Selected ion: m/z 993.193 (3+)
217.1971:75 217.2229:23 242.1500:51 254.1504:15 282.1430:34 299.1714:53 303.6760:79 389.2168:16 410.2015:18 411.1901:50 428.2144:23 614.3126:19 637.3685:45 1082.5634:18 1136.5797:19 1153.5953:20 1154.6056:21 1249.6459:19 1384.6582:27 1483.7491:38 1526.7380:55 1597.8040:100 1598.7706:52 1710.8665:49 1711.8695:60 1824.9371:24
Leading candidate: QGLEILSENGLIIASTNAANMTVSQFKK, 90%
Mods: none; Molecular formula: C129H217N35O43S; Calculated mass: 2976.5590 Da; Share of listed intensity explained: 59%; Measured neutral mass: 2976.557 Da
Matched peaks: 637.3685 (y5), 1082.5634 (y9), 1153.5953 (y10), 1526.7380 (y14), 1597.8040 (y15), 1710.8665 (y16), 299.1714 (b3), 428.2144 (b4), 1154.6056 (b11), 1824.9371 (b18), 282.1430 (b3-17), 410.2015 (b4-18), 411.1901 (b4-17), 1136.5797 (b11-18), 1711.8695 (y16 13C)

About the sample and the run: The sample material stems from Streptococcus mutans serotype C. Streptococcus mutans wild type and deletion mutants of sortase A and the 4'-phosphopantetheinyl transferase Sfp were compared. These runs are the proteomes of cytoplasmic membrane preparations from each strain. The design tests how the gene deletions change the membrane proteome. Recorded for this sample: material: cytoplasmic membrane; medium: Terleckyj defined medium; genotype: wild type. The digesting enzyme was trypsin. The instrument in this experiment was Q Exactive HF.